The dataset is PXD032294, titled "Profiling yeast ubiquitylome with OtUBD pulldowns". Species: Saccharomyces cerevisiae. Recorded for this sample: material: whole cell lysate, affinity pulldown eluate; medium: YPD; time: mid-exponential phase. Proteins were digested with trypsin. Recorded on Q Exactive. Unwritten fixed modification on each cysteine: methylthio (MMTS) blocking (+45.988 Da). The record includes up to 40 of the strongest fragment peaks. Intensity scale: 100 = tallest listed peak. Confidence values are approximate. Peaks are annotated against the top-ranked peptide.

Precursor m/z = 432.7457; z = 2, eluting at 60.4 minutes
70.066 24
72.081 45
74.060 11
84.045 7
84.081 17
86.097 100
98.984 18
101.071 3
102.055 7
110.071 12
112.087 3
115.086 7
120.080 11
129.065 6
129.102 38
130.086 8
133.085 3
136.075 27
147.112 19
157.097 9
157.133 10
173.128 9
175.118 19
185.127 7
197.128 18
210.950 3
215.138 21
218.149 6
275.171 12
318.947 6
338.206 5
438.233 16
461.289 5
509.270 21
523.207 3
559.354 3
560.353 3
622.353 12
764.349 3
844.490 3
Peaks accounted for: 147.112 y1 | 218.149 y2 | 275.171 y3 | 438.233 y4 | 509.270 y5 | 622.353 y6 | 129.102 y1-18 | 130.086 y1-17 | 338.206 b3-18 | 102.055 a1 | 215.138 a2 | 101.071 internal GA-28 | 129.065 internal GA | 157.133 internal LA-28 | 185.127 internal LA | 84.045 imm E-18 | 84.081 imm K-17 | 86.097 imm L/I | 136.075 imm Y
Peptide call: EILAYGAK (confident)
Formula: C40H65N9O12
Calculated monoisotopic mass: 863.4753 Da
Explained intensity: 61%
Bonds covered: 6 of 7
From protein: Pre-mRNA-splicing factor SYF1 (SYF1, Q04048)
Protein positions: 763-770
Organism: Saccharomyces cerevisiae
Observed mass: 863.477 Da